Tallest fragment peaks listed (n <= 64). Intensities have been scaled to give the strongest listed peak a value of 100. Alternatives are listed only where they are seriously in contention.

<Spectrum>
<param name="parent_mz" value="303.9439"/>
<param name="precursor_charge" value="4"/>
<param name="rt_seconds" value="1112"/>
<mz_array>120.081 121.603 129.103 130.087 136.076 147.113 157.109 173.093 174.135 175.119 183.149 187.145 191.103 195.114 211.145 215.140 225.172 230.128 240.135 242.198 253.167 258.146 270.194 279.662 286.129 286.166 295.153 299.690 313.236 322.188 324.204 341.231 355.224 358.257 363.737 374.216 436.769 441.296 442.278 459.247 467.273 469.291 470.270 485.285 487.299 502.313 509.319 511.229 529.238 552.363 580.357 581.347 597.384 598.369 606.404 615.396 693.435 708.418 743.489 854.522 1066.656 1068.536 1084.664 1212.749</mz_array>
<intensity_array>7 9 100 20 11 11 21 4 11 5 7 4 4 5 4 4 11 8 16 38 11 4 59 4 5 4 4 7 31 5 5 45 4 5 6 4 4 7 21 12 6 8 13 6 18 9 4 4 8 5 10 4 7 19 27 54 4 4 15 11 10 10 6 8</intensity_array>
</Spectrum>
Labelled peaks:
mz,ion
147.113,y1
502.313,y4
615.396,y5
743.489,y6
436.769,y7 2+
270.194,b2
341.231,b3
470.270,b4
598.369,b5
299.690,b5 2+
1066.656,b9
129.103,y1-H2O
130.087,y1-NH3
258.146,y2-NH3
485.285,y4-NH3
363.737,y6-NH3 2+
854.522,y7-H2O
253.167,b2-NH3
324.204,b3-NH3
580.357,b5-H2O
581.347,b5-NH3
693.435,b6-H2O
242.198,a2
313.236,a3
442.278,a4
1212.749,prec
469.291,LRAQ internal
Best hit: RLAEKLRAQK
Probability: 99%
Chemical formula: C52H97N19O14; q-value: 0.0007; Protein: Pseudouridylate synthase RPUSD4, mitochondrial (RPUSD4, Q96CM3); Residues: 45-54; Species: Homo sapiens; Residues whose order the peaks leave open: R1-L2, R7-Q9

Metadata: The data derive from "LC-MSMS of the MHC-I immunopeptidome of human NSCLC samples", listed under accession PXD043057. The sample was taken from Homo sapiens. Experimental condition: material: lung tumor tissue; clinical group: non-small cell lung carcinoma; extract: MHC class I immunoprecipitation (W6/32), eluted peptides. No digest: the peptides were measured without adding a protease. The experiment used orbitrap as its mass spectrometer.